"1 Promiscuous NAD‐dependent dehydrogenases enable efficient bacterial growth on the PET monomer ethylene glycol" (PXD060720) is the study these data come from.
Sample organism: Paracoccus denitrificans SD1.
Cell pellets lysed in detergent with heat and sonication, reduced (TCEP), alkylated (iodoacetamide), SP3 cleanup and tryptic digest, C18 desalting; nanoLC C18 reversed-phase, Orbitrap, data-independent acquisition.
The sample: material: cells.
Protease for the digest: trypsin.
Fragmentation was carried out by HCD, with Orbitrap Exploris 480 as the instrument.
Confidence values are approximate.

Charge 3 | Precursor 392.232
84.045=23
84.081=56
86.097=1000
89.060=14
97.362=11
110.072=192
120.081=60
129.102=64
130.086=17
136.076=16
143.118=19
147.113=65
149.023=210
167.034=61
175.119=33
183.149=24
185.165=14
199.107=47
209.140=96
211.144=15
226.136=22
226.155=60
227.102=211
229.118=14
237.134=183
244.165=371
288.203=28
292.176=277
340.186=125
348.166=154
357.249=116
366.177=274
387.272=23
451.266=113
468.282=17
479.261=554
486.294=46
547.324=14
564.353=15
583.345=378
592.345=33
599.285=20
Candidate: HVEILPELPK
Certainty: 99%
PTMs: none | Molecular formula: C55H91N13O15 | Matched intensity: 89% | Source protein: AMP-dependent synthetase and ligase (Pden_2005, A1B3K3) | Location: 546-555 | Protein's organism: Paracoccus denitrificans | Precursor neutral mass: 1173.674 Da
What each peak is:
* 147.113 = y1
* 244.165 = y2
* 357.249 = y3
* 486.294 = y4
* 583.345 = y5
* 292.176 = y5++
* 237.134 = b2
* 366.177 = b3
* 479.261 = b4
* 592.345 = b5
* 129.102 = y1-H2O
* 130.086 = y1-NH3
* 226.155 = y2-H2O
* 468.282 = y4-H2O
* 348.166 = b3-H2O
* 209.140 = a2
* 451.266 = a4
* 564.353 = a5
* 183.149 = int(LP-CO)
* 199.107 = int(PE-CO)
* 211.144 = int(LP)
* 227.102 = int(PE)
* 229.118 = int(VE)
* 340.186 = int(LPE)
* 84.045 = E-H2O immonium
* 84.081 = K-NH3 immonium
* 86.097 = L/I immonium
* 110.072 = H immonium